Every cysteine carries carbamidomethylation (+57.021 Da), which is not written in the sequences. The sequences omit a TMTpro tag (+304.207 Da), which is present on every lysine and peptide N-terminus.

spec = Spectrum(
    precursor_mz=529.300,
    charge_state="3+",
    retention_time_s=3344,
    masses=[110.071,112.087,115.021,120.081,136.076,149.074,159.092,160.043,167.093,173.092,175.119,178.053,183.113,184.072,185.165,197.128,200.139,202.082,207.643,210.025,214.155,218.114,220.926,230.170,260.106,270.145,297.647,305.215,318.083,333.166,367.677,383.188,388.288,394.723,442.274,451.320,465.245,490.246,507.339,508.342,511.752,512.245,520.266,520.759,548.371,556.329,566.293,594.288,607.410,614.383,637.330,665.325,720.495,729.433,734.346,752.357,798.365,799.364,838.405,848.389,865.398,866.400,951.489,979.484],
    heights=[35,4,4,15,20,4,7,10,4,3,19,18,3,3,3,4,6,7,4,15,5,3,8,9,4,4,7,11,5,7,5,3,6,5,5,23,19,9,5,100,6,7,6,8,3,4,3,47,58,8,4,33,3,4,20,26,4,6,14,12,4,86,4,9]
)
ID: CEASNIVGK
Confidence: almost certain, 99%
Runners-up: none
Mods: only the fixed ones; Calculated monoisotopic mass: 1584.8791 Da; Backbone bonds with an ion: 8 of 8; Neutral mass: 1584.878 Da
Assigned peaks:
| m/z | ion |
|---|---|
| 184.072 | internal SN-H2O |
| 202.082 | internal SN |
| 305.215 | whole tag |
| 451.320 | y1 |
| 465.245 | b1 |
| 508.342 | y2 |
| 566.293 | a2 |
| 594.288 | b2 |
| 607.410 | y3 |
| 637.330 | a3 |
| 665.325 | b3 |
| 720.495 | y4 |
| 734.346 | b4-H2O |
| 752.357 | b4 |
| 838.405 | a5 |
| 848.389 | b5-H2O |
| 866.400 | b5 |
| 951.489 | a6 |
| 979.484 | b6 |

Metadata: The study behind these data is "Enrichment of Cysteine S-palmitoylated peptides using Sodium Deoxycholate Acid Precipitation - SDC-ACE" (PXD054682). Species listed for the study: Acyrthosiphon pisum and Mus musculus. Sample details: material: tissue membrane protein fraction (pooled TMT mix of six tissues); tmt channels: kidney, heart, brain, liver, brown adipose tissue, white adipose tissue (2 replicates each), tissue mixture; extract: SDC-ACE enriched de-palmitoylated peptides; method: TMTpro labelling, high pH RP fractionation, Orbitrap Exploris 480, HCD; fraction: high pH fraction 04. The peptides come from proteins digested with trypsin. The data were collected using HCD fragmentation.